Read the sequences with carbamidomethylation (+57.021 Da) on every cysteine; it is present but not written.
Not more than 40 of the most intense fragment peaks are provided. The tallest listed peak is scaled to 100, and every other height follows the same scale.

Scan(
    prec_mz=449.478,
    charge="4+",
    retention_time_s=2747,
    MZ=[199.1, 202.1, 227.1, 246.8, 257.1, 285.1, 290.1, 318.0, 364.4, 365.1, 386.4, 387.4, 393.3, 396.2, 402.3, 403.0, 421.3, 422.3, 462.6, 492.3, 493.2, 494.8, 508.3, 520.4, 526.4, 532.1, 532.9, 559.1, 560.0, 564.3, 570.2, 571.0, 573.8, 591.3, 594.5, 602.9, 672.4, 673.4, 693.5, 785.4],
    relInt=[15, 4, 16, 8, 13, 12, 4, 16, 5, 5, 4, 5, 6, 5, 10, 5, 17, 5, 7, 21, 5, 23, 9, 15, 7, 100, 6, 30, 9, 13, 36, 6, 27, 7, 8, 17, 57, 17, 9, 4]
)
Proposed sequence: SNAHGPNEFLHVPFTK [99%]
Elemental formula: C82H119N23O23; Intensity explained: 53%; Bond coverage: 10 of 15; From protein: Peptidase M20/M25/M40 (TCDM_06069, V5BHA2); Residues whose order the peaks leave open: G5-P6, L10-H11, P13-K16
Matched peaks: 202.1 is b2+ | 246.8 is y4++ | 393.3 is b4-NH3+ | 402.3 is b11+++ | 421.3 is y7++ | 492.3 is y4+ | 493.2 is y4+ 13C | 494.8 is y8++ | 508.3 is y13+++ | 532.1 is y14+++ | 559.1 is y9++ | 564.3 is b6+ | 570.2 is y15+++ | 591.3 is y5+ | 602.9 is b11++ | 693.5 is y12++

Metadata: In terms of species, the sample is from Trypanosoma cruzi Dm28c. Experimental condition: strain: Dm28c; genotype: wild type. The proteins underwent trypsin digestion. The instrument in this experiment was LTQ Orbitrap XL ETD. Expect fragment mass errors of up to 0.5 m/z.